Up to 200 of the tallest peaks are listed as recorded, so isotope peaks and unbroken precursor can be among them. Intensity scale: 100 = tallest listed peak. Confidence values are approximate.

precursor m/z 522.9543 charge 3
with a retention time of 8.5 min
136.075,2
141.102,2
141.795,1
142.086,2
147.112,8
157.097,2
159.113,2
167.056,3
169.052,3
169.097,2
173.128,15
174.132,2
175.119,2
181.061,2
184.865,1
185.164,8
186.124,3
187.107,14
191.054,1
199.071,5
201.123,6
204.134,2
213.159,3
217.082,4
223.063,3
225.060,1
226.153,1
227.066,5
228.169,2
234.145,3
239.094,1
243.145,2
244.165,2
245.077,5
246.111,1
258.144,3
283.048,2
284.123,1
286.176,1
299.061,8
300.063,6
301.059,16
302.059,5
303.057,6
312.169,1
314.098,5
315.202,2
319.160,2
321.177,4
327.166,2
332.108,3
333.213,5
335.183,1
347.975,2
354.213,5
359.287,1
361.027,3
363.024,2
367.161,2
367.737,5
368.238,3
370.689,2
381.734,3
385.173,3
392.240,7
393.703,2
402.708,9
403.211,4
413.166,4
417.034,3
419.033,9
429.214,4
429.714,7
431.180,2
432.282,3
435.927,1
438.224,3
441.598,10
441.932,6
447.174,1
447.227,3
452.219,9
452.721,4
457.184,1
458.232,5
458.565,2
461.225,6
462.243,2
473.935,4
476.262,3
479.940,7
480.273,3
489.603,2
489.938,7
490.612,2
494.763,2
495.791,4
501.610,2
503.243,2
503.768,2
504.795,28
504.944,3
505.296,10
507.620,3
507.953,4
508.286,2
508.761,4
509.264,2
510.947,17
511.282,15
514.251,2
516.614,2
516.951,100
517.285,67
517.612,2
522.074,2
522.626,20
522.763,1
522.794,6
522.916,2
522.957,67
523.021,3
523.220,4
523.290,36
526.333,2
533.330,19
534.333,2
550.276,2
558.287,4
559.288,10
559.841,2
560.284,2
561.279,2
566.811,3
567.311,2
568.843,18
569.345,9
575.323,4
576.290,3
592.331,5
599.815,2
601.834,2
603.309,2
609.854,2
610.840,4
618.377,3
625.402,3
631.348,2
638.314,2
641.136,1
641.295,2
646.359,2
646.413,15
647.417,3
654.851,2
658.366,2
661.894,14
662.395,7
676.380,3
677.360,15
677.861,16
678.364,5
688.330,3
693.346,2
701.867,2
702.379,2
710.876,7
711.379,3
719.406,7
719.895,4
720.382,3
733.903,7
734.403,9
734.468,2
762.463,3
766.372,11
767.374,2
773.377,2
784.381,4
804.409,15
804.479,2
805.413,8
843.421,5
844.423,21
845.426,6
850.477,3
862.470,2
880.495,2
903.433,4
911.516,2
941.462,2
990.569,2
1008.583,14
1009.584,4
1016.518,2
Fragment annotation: 147.112 -> y1 +K, 333.213 -> y2 +K(cm), 432.282 -> y3 +V, 533.330 -> y4 +T, 646.413 -> y5 +L, 392.240 -> y6 2+ +H, 1008.583 -> y9 +PGA, 504.795 -> y9 2+, 568.843 -> y10 2+ +K, 618.377 -> y11 2+ +V, 661.894 -> y12 2+ +S, 441.598 -> y12 3+, 719.406 -> y13 2+ +D, 479.940 -> y13 3+, 245.077 -> b2 +ED, 332.108 -> b3 +S, 431.180 -> b4 +V, 784.381 -> b8, 461.225 -> b9 2+ +H, 710.876 -> b13 2+, 315.202 -> y2-H2O, 990.569 -> y9-H2O, 495.791 -> y9-H2O 2+, 559.841 -> y10-H2O 2+, 227.066 -> b2-H2O, 314.098 -> b3-H2O, 413.166 -> b4-H2O, 638.314 -> b6-H2O, 766.372 -> b8-H2O, 903.433 -> b9-H2O, 452.219 -> b9-H2O 2+, 1016.518 -> b10-H2O, 508.761 -> b10-H2O 2+, 559.288 -> b11-H2O 2+, 701.867 -> b13-H2O 2+, 217.082 -> a2, 516.951 -> precursor-H2O 3+, 522.957 -> precursor 3+, 159.113 -> int SV-CO, 169.097 -> int SV-H2O, 173.128 -> int TV-CO, 187.107 -> int SV, 201.123 -> int TV, 226.153 -> int KP, 228.169 -> int VK, 286.176 -> int VK(cm), 354.213 -> int KPGA, 476.262 -> int PGAHL, 174.132 -> int TV-CO isotope, 441.932 -> y12 3+ isotope, 452.721 -> b9-H2O 2+ isotope, 480.273 -> y13 3+ isotope, 505.296 -> y9 2+ isotope, 509.264 -> b10-H2O 2+ isotope, 517.285 -> precursor-H2O 3+ isotope, 523.290 -> precursor 3+ isotope, 534.333 -> y4 isotope, 569.345 -> y10 2+ isotope, 647.417 -> y5 isotope, 662.395 -> y12 2+ isotope, 711.379 -> b13 2+ isotope, 767.374 -> b8-H2O isotope, 1009.584 -> y9 isotope
First choice: EDSVKPGAHLTVK(cm)K
Reliability: more likely than not, 70%
Also possible: none found

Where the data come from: The sample comes from Homo sapiens. Experimental condition: strain: JVM2; material: nuclear protein extract; genotype: BioID2-SOX11 fusion; treatment: doxycycline 0.1 ug/mL and biotin 50 uM; time: 24 h; extract: streptavidin pull-down of biotinylated proteins. Proteolytic enzyme: trypsin. The instrument was Orbitrap Fusion Lumos, and the fragmentation method was HCD.